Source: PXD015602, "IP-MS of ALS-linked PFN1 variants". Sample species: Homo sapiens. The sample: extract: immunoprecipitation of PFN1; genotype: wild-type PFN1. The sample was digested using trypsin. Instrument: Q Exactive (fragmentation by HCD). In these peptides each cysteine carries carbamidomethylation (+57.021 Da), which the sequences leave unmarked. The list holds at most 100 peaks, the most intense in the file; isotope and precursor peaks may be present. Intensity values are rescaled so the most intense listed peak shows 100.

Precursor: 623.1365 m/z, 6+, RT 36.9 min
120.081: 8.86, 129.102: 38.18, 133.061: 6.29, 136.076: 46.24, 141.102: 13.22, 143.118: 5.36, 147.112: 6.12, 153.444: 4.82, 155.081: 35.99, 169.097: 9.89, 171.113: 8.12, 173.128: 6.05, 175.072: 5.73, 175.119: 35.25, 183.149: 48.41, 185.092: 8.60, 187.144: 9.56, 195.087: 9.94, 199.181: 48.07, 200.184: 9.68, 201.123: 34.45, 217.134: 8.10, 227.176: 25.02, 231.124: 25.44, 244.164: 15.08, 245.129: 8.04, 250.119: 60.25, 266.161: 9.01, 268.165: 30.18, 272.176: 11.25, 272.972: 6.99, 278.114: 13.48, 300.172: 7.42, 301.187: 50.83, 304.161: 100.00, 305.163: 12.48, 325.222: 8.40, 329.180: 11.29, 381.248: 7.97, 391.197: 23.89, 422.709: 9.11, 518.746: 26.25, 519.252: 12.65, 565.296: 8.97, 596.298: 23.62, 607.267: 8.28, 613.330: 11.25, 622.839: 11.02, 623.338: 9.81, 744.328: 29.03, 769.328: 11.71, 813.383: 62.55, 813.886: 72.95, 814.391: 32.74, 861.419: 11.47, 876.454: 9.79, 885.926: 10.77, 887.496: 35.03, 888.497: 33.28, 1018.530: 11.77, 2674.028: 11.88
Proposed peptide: unknown
Measured neutral mass: 3732.775 Da